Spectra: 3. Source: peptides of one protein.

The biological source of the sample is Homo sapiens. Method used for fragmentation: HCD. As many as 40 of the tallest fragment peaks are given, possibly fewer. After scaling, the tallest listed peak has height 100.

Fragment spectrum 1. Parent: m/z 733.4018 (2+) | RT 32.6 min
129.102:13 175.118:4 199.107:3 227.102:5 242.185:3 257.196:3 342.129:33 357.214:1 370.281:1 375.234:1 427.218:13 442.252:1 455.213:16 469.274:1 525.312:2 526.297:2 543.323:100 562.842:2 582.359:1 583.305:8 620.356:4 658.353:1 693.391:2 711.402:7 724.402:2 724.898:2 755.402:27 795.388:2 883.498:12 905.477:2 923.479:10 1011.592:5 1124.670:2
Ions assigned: 175.118 [y1 +R]; 375.234 [y3 +SL]; 543.323 [y5 +PA]; 658.353 [y6 +D]; 755.402 [y7 +P]; 883.498 [y8 +K]; 442.252 [y8++]; 1011.592 [y9 +K]; 1124.670 [y10 +L]; 562.842 [y10++]; 620.356 [y11++ +D]; 227.102 [b2 +PE]; 342.129 [b3 +D]; 455.213 [b4 +L]; 583.305 [b5 +K]; 711.402 [b6 +K]; 923.479 [b8 +PD]; 525.312 [y5-H2O]; 526.297 [y5-NH3]; 693.391 [b6-H2O]; 905.477 [b8-H2O]; 199.107 [a2]; 427.218 [a4]; 724.402 [p-H2O++]; 242.185 [int. LK]; 257.196 [int. KK]; 357.214 [int. DLK]; 370.281 [int. LKK]; 469.274 [int. KKPD]; 724.898 [p-H2O++ iso1]
Candidate: PEDLKKPDPASLR
Probability: 0.99

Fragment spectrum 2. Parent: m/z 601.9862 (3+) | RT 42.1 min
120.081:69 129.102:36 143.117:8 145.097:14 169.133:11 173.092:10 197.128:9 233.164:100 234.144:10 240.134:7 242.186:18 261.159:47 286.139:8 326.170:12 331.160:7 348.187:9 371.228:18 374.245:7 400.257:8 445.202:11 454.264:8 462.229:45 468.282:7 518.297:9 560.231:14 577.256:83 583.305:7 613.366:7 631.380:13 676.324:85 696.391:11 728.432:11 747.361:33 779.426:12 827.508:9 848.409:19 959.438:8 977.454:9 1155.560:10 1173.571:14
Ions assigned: 234.144 [y2 +SK]; 348.187 [y3 +N]; 462.229 [y4 +N]; 577.256 [y5 +D]; 676.324 [y6 +V]; 747.361 [y7 +A]; 848.409 [y8 +T]; 977.454 [y9 +E]; 1173.571 [y11 +PV]; 261.159 [b2 +LF]; 374.245 [b3 +L]; 631.380 [b5 +KE]; 728.432 [b6 +P]; 827.508 [b7 +V]; 129.102 [y1-H2O]; 331.160 [y3-NH3]; 445.202 [y4-NH3]; 560.231 [y5-NH3]; 959.438 [y9-H2O]; 1155.560 [y11-H2O]; 613.366 [b5-H2O]; 233.164 [a2]; 145.097 [int. TA-CO]; 169.133 [int. PV-CO]; 173.092 [int. TA]; 197.128 [int. PV]; 242.186 [int. LK]; 286.139 [int. AVD]; 326.170 [int. EPV]; 371.228 [int. LKE]; 454.264 [int. KEPV]; 468.282 [int. LKEP]; 518.297 [int. FLKE]; 120.081 [immonium F]
Candidate: LFLKEPVETAVDNNSK
Probability: 0.99

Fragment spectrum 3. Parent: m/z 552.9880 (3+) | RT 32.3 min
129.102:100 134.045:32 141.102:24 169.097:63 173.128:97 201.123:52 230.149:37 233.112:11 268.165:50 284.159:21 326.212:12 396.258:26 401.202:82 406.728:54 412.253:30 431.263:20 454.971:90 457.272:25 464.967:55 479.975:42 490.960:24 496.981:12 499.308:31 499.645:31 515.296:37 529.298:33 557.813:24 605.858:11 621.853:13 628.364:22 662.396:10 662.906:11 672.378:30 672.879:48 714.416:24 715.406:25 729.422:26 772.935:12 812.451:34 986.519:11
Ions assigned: 134.045 [y1 +D]; 233.112 [y2 +V]; 401.202 [y4 +PA]; 529.298 [y5 +K]; 628.364 [y6 +V]; 715.406 [y7 +S]; 812.451 [y8 +P]; 406.728 [y8++]; 986.519 [y10 +SS]; 557.813 [y11++ +K]; 621.853 [y12++ +K]; 672.378 [y13++ +T]; 201.123 [b2 +LS]; 515.296 [b10++]; 173.128 [a2]; 268.165 [int. PAV]; 284.159 [int. PSV]; 396.258 [int. VKPA]; 412.253 [int. PSVK]; 431.263 [int. KKSS]; 672.879 [y13++ iso1]
Candidate: LSITKKSSPSVKPAVD
Probability: 0.99

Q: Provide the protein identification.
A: Anamorsin (CIAPIN1, Q6FI81).

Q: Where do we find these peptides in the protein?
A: LFLKEPVETAVDNNSK (93-108), LSITKKSSPSVKPAVD (176-191), PEDLKKPDPASLR (221-233).

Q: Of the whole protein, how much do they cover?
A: Coverage 14% (45/312 residues).